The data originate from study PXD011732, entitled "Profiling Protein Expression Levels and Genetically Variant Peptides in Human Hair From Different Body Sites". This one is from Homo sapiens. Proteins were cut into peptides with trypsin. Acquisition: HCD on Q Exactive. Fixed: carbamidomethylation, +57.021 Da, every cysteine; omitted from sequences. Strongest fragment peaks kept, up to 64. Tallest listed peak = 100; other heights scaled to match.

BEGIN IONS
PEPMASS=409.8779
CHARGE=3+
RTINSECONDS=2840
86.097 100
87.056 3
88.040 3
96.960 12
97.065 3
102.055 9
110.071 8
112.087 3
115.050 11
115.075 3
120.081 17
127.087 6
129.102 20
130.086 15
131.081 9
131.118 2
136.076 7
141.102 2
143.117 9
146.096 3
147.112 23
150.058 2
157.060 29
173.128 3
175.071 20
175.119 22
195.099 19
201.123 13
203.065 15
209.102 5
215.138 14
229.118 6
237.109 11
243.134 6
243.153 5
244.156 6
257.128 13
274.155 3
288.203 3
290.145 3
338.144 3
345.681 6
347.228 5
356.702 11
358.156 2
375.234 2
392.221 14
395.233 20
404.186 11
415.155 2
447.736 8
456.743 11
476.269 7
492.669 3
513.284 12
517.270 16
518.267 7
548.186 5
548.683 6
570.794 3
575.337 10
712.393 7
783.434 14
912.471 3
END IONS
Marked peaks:
y1 +K 147.112
y3 +SL 347.228
y4 +E 476.269
y5 +V 575.337
y6 +H 712.393
y6^2 356.702
y7 +A 783.434
y7^2 392.221
y8 +E 912.471
y8^2 456.743
y9^2 +L 513.284
y10^2 +D 570.794
b2 +SD 203.065
y1-18 129.102
y1-17 130.086
y8-18^2 447.736
a2 175.071
int. SL-28 173.128
int. SL 201.123
int. AH 209.102
int. LE-28 215.138
int. DL 229.118
int. LE 243.134
int. EAH 338.144
imm. L/I 86.097
imm. D 88.040
imm. E 102.055
imm. H 110.071
Sequence: SDLEAHVESLK (secure)
Modified residues: none
Chemical formula: C52H86N14O20
Theoretical neutral mass: 1226.6143 Da
Error: -2.0 ppm
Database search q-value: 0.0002
Protein: Keratin, type I cytoskeletal 40 (KRT40, Q6A162)
Organism: Homo sapiens
Stretches of unproven order: S9-L10